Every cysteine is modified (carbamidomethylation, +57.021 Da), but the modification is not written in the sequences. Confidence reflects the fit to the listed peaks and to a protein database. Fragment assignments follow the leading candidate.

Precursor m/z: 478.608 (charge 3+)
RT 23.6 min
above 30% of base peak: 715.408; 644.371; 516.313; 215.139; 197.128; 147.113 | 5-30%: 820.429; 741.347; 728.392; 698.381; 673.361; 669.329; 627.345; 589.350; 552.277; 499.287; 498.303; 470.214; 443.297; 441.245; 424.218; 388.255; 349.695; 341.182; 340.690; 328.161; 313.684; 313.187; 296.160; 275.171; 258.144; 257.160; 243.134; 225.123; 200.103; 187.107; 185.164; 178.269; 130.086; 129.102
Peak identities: 147.11 is y1+; 443.30 is y4+; 589.35 is y12++; 129.10 is y1-H2O+; 130.09 is y1-NH3+; 644.37 is y13-H2O++
Interpretation: QQPPAAPTTVPAKK
Match probability: 0.60
Alternatives: anything else (confidence 0.40)

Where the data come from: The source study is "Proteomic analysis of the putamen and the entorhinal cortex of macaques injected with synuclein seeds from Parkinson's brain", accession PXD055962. Recorded for this sample: organism: Papio (baboon). Cleaved with trypsin. Acquisition: HCD on Orbitrap Fusion Lumos.